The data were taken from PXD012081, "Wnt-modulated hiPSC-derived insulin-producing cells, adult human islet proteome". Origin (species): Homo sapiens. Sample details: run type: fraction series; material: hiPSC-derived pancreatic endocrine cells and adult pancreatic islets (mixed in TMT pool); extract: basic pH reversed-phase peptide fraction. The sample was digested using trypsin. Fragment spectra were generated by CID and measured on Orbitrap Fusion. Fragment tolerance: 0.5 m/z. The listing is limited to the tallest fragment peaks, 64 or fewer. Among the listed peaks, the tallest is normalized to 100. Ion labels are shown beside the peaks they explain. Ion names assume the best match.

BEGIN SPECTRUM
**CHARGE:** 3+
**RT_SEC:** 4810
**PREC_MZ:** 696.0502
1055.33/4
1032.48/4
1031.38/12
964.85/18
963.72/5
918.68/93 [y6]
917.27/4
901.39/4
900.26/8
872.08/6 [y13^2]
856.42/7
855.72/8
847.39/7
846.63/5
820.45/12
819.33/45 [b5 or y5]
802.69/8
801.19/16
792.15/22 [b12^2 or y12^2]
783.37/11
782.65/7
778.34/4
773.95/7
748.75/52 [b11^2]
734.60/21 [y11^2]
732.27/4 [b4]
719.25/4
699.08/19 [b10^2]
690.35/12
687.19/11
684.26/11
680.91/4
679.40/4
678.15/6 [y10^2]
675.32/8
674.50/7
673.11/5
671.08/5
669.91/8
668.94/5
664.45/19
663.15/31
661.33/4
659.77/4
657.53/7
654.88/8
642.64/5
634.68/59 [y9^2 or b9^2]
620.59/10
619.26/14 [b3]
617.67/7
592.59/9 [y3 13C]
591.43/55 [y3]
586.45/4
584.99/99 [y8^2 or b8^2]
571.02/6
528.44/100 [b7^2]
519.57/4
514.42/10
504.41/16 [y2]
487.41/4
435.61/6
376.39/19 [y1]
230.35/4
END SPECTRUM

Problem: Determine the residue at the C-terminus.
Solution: Lysine, i.e. K.

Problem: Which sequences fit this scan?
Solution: [TMT6plex]-NC[Carbamidomethyl]DISVHLVEVSQK[TMT6plex] - 99%

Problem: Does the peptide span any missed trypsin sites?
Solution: No missed cleavages.

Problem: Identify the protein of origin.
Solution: Protein arginine methyltransferase NDUFAF7, mitochondrial (NDUFAF7, Q7L592), residues 147 to 160.